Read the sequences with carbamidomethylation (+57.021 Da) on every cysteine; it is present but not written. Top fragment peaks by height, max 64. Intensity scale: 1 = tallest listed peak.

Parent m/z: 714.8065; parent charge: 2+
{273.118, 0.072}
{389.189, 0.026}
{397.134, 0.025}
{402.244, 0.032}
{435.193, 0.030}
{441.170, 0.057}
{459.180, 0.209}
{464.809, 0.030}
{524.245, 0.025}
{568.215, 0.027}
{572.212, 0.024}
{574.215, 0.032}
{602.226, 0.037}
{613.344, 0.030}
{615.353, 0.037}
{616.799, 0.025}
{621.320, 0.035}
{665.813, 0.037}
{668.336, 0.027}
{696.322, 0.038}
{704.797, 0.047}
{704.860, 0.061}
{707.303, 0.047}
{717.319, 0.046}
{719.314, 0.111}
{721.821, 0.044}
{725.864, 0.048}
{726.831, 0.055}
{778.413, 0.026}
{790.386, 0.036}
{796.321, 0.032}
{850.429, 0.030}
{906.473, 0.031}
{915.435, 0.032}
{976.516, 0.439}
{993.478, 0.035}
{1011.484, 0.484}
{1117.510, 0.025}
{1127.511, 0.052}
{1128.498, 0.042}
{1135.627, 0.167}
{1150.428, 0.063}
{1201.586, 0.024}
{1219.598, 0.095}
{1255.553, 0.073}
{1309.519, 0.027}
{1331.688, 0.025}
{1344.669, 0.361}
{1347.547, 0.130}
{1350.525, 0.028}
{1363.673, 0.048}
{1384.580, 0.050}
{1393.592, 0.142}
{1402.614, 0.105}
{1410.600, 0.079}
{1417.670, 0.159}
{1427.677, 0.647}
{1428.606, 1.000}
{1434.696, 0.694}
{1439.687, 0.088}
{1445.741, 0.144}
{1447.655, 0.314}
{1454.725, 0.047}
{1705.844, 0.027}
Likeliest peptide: [+42.0106]-MEDPGEDTSIHR
P(correct): 90%
Mods: acetylation on the N-terminus
Precursor error: -0.2 ppm
Explained intensity: 23%
Cleavages seen: 4 of 11
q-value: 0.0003
Precursor neutral mass: 1427.598 Da
Peak identities:
{273.118, 0.072} "n/a"
{389.189, 0.026} "n/a"
{397.134, 0.025} "n/a"
{402.244, 0.032} "n/a"
{435.193, 0.030} "n/a"
{441.170, 0.057} "n/a"
{459.180, 0.209} "n/a"
{464.809, 0.030} "n/a"
{524.245, 0.025} "n/a"
{568.215, 0.027} "n/a"
{572.212, 0.024} "b5"
{574.215, 0.032} "n/a"
{602.226, 0.037} "n/a"
{613.344, 0.030} "y5"
{615.353, 0.037} "n/a"
{616.799, 0.025} "n/a"
{621.320, 0.035} "n/a"
{665.813, 0.037} "n/a"
{668.336, 0.027} "n/a"
{696.322, 0.038} "n/a"
{704.797, 0.047} "n/a"
{704.860, 0.061} "n/a"
{707.303, 0.047} "n/a"
{717.319, 0.046} "n/a"
{719.314, 0.111} "n/a"
{721.821, 0.044} "n/a"
{725.864, 0.048} "n/a"
{726.831, 0.055} "n/a"
{778.413, 0.026} "n/a"
{790.386, 0.036} "n/a"
{796.321, 0.032} "n/a"
{850.429, 0.030} "n/a"
{906.473, 0.031} "n/a"
{915.435, 0.032} "n/a"
{976.516, 0.439} "n/a"
{993.478, 0.035} "y9-H2O"
{1011.484, 0.484} "y9"
{1117.510, 0.025} "n/a"
{1127.511, 0.052} "n/a"
{1128.498, 0.042} "n/a"
{1135.627, 0.167} "n/a"
{1150.428, 0.063} "n/a"
{1201.586, 0.024} "n/a"
{1219.598, 0.095} "n/a"
{1255.553, 0.073} "y11"
{1309.519, 0.027} "n/a"
{1331.688, 0.025} "n/a"
{1344.669, 0.361} "n/a"
{1347.547, 0.130} "n/a"
{1350.525, 0.028} "n/a"
{1363.673, 0.048} "n/a"
{1384.580, 0.050} "n/a"
{1393.592, 0.142} "n/a"
{1402.614, 0.105} "n/a"
{1410.600, 0.079} "n/a"
{1417.670, 0.159} "n/a"
{1427.677, 0.647} "n/a"
{1428.606, 1.000} "parent"
{1434.696, 0.694} "n/a"
{1439.687, 0.088} "n/a"
{1445.741, 0.144} "n/a"
{1447.655, 0.314} "n/a"
{1454.725, 0.047} "n/a"
{1705.844, 0.027} "n/a"

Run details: Species: Mus musculus. Enzymatic digestion was performed using trypsin. The instrument was timsTOF Pro 2. Peaks come from MaxQuant's processed lists, in which most multiply charged fragments are given as 1+.